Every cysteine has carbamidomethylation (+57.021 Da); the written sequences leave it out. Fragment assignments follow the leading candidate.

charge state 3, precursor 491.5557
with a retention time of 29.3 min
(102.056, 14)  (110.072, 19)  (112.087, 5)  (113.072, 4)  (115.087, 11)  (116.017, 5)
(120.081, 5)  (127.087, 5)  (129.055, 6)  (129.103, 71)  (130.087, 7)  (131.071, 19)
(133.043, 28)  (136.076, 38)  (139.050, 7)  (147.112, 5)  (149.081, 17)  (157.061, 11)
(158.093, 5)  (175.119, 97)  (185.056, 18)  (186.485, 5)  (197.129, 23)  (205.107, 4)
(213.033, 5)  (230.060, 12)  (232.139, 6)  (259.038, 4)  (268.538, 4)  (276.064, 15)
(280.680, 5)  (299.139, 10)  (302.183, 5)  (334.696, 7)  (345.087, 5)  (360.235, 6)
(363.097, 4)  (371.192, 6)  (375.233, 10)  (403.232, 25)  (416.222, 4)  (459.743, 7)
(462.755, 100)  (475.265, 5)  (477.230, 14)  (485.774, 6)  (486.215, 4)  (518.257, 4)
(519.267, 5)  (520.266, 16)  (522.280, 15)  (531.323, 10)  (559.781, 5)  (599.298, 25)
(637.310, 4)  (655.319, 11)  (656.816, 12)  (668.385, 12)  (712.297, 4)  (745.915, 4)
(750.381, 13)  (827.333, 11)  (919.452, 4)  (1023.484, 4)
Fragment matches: 462.755 (y7++); 175.119 (y1+); 133.043 (a1+); 403.232 (y3+); 599.298 (y10++); 110.072 (imm. H); 520.266 (y8++); 276.064 (b2+); 522.280 (internal DLRH); 656.816 (y11++); 655.319 (y5+); 158.093 (y1-NH3+); 112.087 (imm. R-NH3); 345.087 (b3-H2O+); 363.097 (b3+); 518.257 (y4+); 637.310 (y5-H2O+)
Sequences that fit: {"CDSADLRHDIDR": "99%"}
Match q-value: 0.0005
Observed mass: 1471.645 Da
Order not shown by the fragments: L6-R7, I10-D11

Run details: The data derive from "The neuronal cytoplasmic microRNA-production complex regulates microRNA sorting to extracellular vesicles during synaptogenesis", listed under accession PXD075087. The sample was taken from Rattus norvegicus. Sample details: material: primary embryonic neurons; time: 7 days in vitro; treatment: TRBP antibody immunoprecipitation. Protease used: trypsin. Recorded on Q Exactive Plus.